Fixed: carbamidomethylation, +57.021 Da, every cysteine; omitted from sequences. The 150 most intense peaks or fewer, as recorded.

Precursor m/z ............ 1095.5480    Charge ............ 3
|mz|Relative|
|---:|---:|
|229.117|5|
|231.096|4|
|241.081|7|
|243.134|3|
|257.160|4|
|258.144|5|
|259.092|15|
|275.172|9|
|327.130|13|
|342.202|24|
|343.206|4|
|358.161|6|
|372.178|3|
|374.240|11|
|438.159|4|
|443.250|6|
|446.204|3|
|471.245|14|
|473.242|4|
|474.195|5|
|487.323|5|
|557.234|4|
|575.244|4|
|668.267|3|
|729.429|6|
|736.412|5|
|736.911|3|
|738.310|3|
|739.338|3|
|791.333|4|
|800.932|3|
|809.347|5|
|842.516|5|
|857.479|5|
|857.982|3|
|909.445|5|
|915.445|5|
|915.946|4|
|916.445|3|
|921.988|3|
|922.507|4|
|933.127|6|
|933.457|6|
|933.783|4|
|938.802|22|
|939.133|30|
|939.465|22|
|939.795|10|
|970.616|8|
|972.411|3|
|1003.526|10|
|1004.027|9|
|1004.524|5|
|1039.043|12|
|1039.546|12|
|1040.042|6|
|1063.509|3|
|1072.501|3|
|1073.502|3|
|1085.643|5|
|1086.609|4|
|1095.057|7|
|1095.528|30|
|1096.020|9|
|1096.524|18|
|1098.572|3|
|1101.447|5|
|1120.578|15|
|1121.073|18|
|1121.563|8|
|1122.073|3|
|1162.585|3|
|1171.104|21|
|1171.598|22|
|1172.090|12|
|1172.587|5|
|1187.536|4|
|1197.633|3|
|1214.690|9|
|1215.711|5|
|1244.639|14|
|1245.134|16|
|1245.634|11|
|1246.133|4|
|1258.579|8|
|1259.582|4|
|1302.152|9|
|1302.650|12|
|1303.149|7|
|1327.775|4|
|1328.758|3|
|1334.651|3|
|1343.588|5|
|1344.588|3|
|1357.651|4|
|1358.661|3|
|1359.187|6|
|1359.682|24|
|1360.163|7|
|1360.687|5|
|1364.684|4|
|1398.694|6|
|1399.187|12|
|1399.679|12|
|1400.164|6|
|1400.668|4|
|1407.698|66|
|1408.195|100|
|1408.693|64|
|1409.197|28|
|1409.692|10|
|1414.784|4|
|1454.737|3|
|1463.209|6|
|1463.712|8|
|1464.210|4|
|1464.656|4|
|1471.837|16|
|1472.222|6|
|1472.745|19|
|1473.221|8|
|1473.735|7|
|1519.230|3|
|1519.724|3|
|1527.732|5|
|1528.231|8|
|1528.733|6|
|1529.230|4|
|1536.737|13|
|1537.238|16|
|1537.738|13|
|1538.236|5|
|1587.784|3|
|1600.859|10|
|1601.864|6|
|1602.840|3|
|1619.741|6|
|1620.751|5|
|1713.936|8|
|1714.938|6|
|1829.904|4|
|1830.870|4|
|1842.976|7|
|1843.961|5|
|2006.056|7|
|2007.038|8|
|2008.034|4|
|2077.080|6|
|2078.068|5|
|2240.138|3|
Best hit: LVEEPNDFTYAYELEGSIEDKLNQIVQK - almost certain
Chemical formula: C147H226N34O51
Calculated mass: 3283.6136 Da
Precursor error: +2.6 ppm
Share of listed intensity explained: 67%
Cleavages seen: 24 of 27
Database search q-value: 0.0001
Matched peaks: 1408.195 y24++ isotope, 1407.698 y24++, 1408.693 y24++ 2nd isotope, 1409.197 y24++ 3rd isotope, 342.202 b3, 1171.598 y20++ isotope, 1171.104 y20++, 1121.073 y19++ isotope, 1471.837 y13, 1537.238 y26++ isotope, 1245.134 y21++ isotope, 1120.578 y19++, 259.092 EE internal, 471.245 b4, 1244.639 y21++, 327.130 PND internal, 1537.738 y26++ 2nd isotope, 1536.737 y26++, 1172.090 y20++ 2nd isotope, 1039.546 y18++ isotope, 1039.043 y18++, 1399.187 y24-NH3++, 1302.650 y22++ isotope, 1399.679 y24-NH3++ isotope, 374.240 y3, 1245.634 y21++ 2nd isotope, 1003.526 y17++, 1600.859 y14, 1004.027 y17++ isotope, 275.172 y2, 1214.690 y10, 1302.152 y22++, 1463.712 y25-H2O++ isotope, 970.616 y8, 1528.231 y26-H2O++ isotope, 1713.936 y15, 241.081 EE-H2O internal, 1303.149 y22++ 2nd isotope, 2006.056 y17, 1842.976 y16, 1714.938 y15 isotope, 358.161 VEE internal, 729.429 y6, 1601.864 y14 isotope, 1359.187 y23++, 1528.733 y26-H2O++ 2nd isotope, 1040.042 y18++ 2nd isotope, 1398.694 y24-H2O++, 1472.222 y25++, 443.250 a4, 1463.209 y25-H2O++, 2077.080 y18, 1527.732 y26-H2O++, 1004.524 y17++ 2nd isotope, 1085.643 y9, 1538.236 y26++ 3rd isotope, 229.117 VE internal, 1172.587 y20++ 3rd isotope, 258.144 y2-NH3, 2078.068 y18 isotope, 842.516 y7, 736.412 y13++, 487.323 y4, 857.479 y15++, 1464.210 y25-H2O++ 2nd isotope, 575.244 PNDFT internal, 1414.784 y12, 1327.775 y11, 231.096 EE-CO internal, 1246.133 y21++ 3rd isotope, 343.206 b3 isotope, 257.160 y2-H2O, 1529.230 y26-H2O++ 3rd isotope, 1197.633 y10-NH3, 921.988 y16++, 243.134 EL internal, 857.982 y15++ isotope, 372.178 ELE internal, 2240.138 y19, 738.310 PNDFTY internal, 800.932 y14++, 736.911 y13++ isotope

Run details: The protease used was trypsin.